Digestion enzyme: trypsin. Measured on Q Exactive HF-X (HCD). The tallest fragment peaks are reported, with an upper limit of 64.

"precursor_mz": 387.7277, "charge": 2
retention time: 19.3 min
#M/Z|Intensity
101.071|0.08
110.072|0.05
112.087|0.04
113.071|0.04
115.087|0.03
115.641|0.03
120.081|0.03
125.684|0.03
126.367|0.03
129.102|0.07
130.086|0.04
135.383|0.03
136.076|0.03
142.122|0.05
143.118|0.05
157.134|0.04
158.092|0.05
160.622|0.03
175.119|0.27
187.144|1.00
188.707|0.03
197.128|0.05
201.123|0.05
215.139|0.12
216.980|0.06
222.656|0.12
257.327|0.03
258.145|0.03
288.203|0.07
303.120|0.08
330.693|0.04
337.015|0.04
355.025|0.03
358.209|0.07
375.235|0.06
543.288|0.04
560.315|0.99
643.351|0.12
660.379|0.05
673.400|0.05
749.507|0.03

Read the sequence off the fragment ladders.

The precursor ion (m/z 387.7277, charge 2+) has a neutral mass of 773.441 Da.

y ladder (C-terminus first), start = water + proton (19.018):
y1 175.119: +156.101 = R
y2 288.203: +113.084 = L/I
y3 375.235: +87.032 = S
y5 560.315: +185.080 = possibly A + N, or G + Q (order not shown)
y6 673.400: +113.085 = L/I
Last y ion to whole peptide (MH+): 101.05 = T

These singly charged ions give only part of the sequence: TL<185.080>SLR. Mass does not tell L from I, so L stands for either.

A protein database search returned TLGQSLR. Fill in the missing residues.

185.080 = GQ (calculated 185.080)
Calculated mass 773.440 Da; observed 773.441 Da.

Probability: 0.98
Annotation:
187.144: a2
560.315: y5
175.119: y1
215.139: b2
101.071: imm Q
288.203: y2
358.209: y3-17
375.235: y3
673.400: y6
158.092: y1-17
197.128: b2-18
201.123: internal-SL
112.087: imm R-17
543.288: y5-17